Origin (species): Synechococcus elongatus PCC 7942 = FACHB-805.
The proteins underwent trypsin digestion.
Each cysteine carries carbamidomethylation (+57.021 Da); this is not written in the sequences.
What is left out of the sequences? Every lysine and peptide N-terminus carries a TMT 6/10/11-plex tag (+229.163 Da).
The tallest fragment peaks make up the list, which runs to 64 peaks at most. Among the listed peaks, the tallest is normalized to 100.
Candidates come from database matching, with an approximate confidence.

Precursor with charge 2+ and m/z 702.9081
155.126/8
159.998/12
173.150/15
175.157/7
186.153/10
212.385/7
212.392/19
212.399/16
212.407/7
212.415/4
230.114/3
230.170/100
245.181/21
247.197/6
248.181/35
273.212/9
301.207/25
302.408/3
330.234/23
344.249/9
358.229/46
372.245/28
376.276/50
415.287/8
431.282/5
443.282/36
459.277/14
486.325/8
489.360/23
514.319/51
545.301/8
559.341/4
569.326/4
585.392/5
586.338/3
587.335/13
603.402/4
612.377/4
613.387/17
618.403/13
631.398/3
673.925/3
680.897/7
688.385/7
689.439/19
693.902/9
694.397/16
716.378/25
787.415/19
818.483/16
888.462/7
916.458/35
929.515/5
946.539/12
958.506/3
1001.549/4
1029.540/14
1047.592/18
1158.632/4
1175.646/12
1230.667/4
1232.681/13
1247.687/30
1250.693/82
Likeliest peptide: QTQEAEIK
Est. probability: 0.99
Elemental formula: C55[13C]8H107N13[15N]2O20; Theoretical neutral mass: 1403.8026 Da; Mass error: -0.7 ppm; Neutral mass: 1403.802 Da; Order taken from the database: none
Annotation:
155.126/8 [unassigned]
159.998/12 [unassigned]
173.150/15 [unassigned]
175.157/7 [unassigned]
186.153/10 [unassigned]
212.385/7 [unassigned]
212.392/19 [unassigned]
212.399/16 [unassigned]
212.407/7 [unassigned]
212.415/4 [unassigned]
230.114/3 [unassigned]
230.170/100 [intact tag]
245.181/21 [unassigned]
247.197/6 [unassigned]
248.181/35 [unassigned]
273.212/9 [unassigned]
301.207/25 [unassigned]
302.408/3 [unassigned]
330.234/23 [a1]
344.249/9 [unassigned]
358.229/46 [b1]
372.245/28 [unassigned]
376.276/50 [y1]
415.287/8 [unassigned]
431.282/5 [a2]
443.282/36 [unassigned]
459.277/14 [b2]
486.325/8 [unassigned]
489.360/23 [y2]
514.319/51 [unassigned]
545.301/8 [unassigned]
559.341/4 [a3]
569.326/4 [b3-H2O]
585.392/5 [unassigned]
586.338/3 [unassigned]
587.335/13 [b3]
603.402/4 [unassigned]
612.377/4 [unassigned]
613.387/17 [unassigned]
618.403/13 [y3]
631.398/3 [unassigned]
673.925/3 [unassigned]
680.897/7 [unassigned]
688.385/7 [a4]
689.439/19 [y4]
693.902/9 [p-H2O++]
694.397/16 [p-NH3++]
716.378/25 [b4]
787.415/19 [b5]
818.483/16 [y5]
888.462/7 [a6]
916.458/35 [b6]
929.515/5 [y6-NH3]
946.539/12 [y6]
958.506/3 [unassigned]
1001.549/4 [a7]
1029.540/14 [b7]
1047.592/18 [y7]
1158.632/4 [unassigned]
1175.646/12 [unassigned]
1230.667/4 [unassigned]
1232.681/13 [unassigned]
1247.687/30 [unassigned]
1250.693/82 [unassigned]